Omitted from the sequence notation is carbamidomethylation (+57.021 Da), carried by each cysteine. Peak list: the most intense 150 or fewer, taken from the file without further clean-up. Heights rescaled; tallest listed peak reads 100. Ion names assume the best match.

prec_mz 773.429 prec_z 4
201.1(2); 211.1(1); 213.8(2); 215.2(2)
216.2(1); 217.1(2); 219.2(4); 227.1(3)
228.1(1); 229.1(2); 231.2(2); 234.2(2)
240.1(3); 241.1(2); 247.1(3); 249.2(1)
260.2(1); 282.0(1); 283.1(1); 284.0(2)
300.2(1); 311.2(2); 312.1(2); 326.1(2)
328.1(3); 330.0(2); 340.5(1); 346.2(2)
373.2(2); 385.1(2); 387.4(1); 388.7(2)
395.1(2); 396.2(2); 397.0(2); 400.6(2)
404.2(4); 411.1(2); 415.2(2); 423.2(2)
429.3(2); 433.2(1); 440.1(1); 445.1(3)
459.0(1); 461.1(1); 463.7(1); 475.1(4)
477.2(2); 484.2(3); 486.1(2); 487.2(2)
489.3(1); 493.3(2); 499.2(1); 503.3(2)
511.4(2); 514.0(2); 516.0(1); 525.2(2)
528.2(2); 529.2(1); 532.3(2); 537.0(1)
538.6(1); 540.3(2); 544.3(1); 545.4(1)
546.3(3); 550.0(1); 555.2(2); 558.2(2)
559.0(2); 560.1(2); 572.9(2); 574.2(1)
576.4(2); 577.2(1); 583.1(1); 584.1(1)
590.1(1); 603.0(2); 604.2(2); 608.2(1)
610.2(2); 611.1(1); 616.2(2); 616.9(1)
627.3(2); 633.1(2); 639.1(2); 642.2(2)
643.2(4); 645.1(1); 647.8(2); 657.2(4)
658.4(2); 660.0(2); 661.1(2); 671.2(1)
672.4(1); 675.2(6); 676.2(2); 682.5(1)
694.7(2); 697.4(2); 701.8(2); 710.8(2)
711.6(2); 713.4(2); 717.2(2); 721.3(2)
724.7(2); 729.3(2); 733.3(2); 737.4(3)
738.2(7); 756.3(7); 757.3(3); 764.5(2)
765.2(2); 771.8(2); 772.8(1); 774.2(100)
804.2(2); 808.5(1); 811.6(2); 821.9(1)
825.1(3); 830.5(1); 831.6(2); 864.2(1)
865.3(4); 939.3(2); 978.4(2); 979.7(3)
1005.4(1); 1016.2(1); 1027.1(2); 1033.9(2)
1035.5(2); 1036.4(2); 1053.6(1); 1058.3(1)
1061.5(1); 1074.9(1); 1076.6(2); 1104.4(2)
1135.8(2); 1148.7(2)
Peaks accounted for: 234.2 -> y2, 247.1 -> b2, 346.2 -> b3, 404.2 -> y4, 546.3 -> y10^2, 574.2 -> y6, 675.2 -> b6, 676.2 -> b6 13C, 737.4 -> y7, 865.3 -> y8, 978.4 -> y9
Potential peptides:
* FVVETVVNQVGVNVNTASAALLQYVAGLSK (prob. 0.90)
PTMs: none | Molecular formula: C139H228N36O43 | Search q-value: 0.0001 | Measured neutral mass: 3089.687 Da | Order not shown by the fragments: F1-V2, E4-V6, V7-A20, V25-A26, G27-L28, S29-K30

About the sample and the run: The sample is from Bacillus subtilis subsp. subtilis NCIB 3610 = ATCC 6051 = DSM 10. Digestion of the proteins employed trypsin. Acquired with HCD fragmentation. Fragment tolerance: 0.5 m/z.